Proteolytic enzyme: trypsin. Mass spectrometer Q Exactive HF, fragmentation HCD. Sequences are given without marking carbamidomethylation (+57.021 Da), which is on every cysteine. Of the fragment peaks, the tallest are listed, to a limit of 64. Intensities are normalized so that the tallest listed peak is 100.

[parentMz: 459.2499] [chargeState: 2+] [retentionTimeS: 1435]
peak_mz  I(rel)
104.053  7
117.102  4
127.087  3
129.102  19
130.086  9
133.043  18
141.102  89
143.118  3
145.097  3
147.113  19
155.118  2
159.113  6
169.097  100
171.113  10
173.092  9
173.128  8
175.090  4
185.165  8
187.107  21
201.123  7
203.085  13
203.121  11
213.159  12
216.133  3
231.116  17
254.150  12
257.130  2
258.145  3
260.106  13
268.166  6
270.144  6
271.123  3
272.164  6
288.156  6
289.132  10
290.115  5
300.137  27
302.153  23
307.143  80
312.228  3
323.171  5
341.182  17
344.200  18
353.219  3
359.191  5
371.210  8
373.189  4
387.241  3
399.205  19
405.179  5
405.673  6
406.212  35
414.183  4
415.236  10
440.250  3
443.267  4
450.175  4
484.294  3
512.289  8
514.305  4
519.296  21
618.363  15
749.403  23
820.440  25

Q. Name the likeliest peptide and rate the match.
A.
- PAMVIVCK (99%)

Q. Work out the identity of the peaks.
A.
b2: 169.097
a2: 141.102
y2: 307.143
y3: 406.212
b3: 300.137
y7: 820.440
int(AMV): 302.153
y6: 749.403
y4: 519.296
b4: 399.205
y1-H2O: 129.102
y1: 147.113
int(MVI): 344.200
immonium C(cam): 133.043
int(MV): 231.116
y5: 618.363
int(AM): 203.085
int(VC): 260.106
int(VI): 213.159
int(MV-CO): 203.121
int(AMVI): 415.236
y2-H2O: 289.132
y1-NH3: 130.086
a4: 371.210
b5: 512.289
int(VI-CO): 185.165
immonium M: 104.053
y2-NH3: 290.115
int(AM-CO): 175.090
int(MVIV): 443.267
int(IVC): 373.189
a5: 484.294
int(VIV): 312.228

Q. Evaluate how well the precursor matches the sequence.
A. Referenced to the computed m/z of 459.2510, the error is -2.4 ppm.

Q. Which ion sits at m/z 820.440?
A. The peak at m/z 820.440 is y7: the last 7 residues (AMVIVCK), charge 1+.